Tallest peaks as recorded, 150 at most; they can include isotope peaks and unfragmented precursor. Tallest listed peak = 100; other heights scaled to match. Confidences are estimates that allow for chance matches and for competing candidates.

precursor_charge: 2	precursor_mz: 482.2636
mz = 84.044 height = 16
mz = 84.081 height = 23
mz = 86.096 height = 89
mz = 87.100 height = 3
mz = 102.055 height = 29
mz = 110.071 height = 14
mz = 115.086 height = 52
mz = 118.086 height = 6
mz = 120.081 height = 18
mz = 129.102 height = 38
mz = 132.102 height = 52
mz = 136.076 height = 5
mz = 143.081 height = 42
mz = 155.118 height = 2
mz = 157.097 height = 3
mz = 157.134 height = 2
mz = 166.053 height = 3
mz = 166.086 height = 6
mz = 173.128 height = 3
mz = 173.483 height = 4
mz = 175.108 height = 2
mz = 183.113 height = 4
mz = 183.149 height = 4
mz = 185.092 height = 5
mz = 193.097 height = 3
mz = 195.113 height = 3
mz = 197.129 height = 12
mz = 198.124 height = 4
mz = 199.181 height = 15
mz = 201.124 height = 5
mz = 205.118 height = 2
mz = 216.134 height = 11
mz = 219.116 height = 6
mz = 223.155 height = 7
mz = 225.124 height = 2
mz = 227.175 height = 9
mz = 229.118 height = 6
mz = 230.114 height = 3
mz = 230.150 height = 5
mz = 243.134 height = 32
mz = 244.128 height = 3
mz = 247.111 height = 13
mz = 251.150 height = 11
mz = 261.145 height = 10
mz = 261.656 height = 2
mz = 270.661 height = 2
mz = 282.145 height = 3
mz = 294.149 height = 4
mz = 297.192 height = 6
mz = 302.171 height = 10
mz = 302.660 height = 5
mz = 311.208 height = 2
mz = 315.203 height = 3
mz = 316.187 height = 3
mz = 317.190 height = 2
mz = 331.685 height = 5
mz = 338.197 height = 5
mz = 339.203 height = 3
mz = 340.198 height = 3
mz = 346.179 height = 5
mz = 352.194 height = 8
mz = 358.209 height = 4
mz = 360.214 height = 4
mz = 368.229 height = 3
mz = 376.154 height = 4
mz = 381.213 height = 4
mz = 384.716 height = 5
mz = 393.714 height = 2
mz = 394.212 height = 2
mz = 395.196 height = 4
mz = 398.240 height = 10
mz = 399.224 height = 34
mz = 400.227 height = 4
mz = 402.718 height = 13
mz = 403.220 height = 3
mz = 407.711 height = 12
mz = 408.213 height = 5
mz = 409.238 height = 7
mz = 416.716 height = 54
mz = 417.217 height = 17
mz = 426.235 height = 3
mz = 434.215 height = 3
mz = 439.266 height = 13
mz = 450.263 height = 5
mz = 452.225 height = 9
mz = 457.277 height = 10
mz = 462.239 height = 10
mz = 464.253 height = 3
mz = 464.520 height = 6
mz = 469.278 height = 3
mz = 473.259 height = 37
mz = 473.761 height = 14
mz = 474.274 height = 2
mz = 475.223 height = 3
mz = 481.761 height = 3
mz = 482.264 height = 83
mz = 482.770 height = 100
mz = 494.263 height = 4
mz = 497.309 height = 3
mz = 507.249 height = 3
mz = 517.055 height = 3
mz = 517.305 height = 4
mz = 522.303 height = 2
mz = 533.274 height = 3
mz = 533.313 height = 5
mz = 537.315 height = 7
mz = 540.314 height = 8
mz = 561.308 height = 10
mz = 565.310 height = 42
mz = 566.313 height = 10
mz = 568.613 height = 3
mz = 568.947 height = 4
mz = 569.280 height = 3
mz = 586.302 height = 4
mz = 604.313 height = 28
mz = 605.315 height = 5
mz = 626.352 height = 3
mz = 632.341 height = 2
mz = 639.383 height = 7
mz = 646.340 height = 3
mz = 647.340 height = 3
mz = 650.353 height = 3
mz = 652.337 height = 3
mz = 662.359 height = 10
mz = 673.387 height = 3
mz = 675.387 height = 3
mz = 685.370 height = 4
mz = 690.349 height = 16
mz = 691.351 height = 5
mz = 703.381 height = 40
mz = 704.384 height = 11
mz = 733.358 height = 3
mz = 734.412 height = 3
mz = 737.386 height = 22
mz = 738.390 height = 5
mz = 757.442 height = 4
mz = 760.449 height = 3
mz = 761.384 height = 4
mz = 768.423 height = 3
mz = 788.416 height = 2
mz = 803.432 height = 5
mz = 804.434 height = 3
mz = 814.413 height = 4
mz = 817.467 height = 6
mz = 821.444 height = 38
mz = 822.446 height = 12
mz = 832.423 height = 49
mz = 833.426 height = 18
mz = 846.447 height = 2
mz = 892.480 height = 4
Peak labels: 132.102 -> y1 +L, 261.145 -> y2 +E, 360.214 -> y3 +V, 507.249 -> y4 +M(ox), 734.412 -> y6 +KV, 821.444 -> y7 +S, 892.480 -> y8 +A, 143.081 -> b2 +AA, 230.114 -> b3 +S, 358.209 -> b4 +K, 457.277 -> b5 +V, 604.313 -> b6 +M(ox), 302.660 -> b6(2+), 703.381 -> b7 +V, 352.194 -> b7(2+), 832.423 -> b8 +E, 416.716 -> b8(2+), 243.134 -> y2-H2O, 757.442 -> y7-CH4SO, 803.432 -> y7-H2O, 340.198 -> b4-H2O, 439.266 -> b5-H2O, 540.314 -> b6-CH4SO, 586.302 -> b6-H2O, 294.149 -> b6-NH3(2+), 639.383 -> b7-CH4SO, 685.370 -> b7-H2O, 768.423 -> b8-CH4SO, 814.413 -> b8-H2O, 407.711 -> b8-H2O(2+), 115.086 -> a2, 675.387 -> a7, 804.434 -> a8, 450.263 -> parent-CH4SO(2+), 473.259 -> parent-H2O(2+), 482.264 -> parent(2+), 198.124 -> internal SK-H2O, 201.124 -> internal VE-CO, 216.134 -> internal SK, 219.116 -> internal VM(ox)-CO, 229.118 -> internal VE, 247.111 -> internal VM(ox), 297.192 -> internal SKV-H2O, 315.203 -> internal SKV, 346.179 -> internal VM(ox)V, 376.154 -> internal M(ox)VE, 462.239 -> internal SKVM(ox), 474.274 -> internal KVM(ox)V, 475.223 -> internal VM(ox)VE, 84.044 -> imm. E-H2O, 84.081 -> imm. K-NH3, 86.096 -> imm. L/I, 102.055 -> imm. E, 87.100 -> imm. L/I+i, 408.213 -> b8-H2O(2+)+i, 417.217 -> b8(2+)+i, 473.761 -> parent-H2O(2+)+i, 605.315 -> b6+i, 704.384 -> b7+i, 822.446 -> y7+i, 833.426 -> b8+i
Best match: AASKVM(ox)VEL (confident, 99%)
Monoisotopic mass: 962.5107 Da
Share of listed intensity explained: 60%
Species: Homo sapiens
Neutral mass: 962.513 Da

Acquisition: The sample originates from Homo sapiens. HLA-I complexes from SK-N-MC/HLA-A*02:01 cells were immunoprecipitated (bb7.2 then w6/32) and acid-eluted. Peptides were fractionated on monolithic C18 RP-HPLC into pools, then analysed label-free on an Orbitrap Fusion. Experimental condition: run type: fraction series; strain: SK-N-MC expressing HLA-A*02:01; material: cells; health: Ewing sarcoma; treatment: interferon gamma; dose: 100 IU/mL; time: 24 h; extract: HLA class I peptides (bb7.2 immunoprecipitation); fraction: 9. Was there a digestion step? No, the peptides were measured without protease treatment. The fragmentation method was HCD, and the measurements were made on Orbitrap Fusion.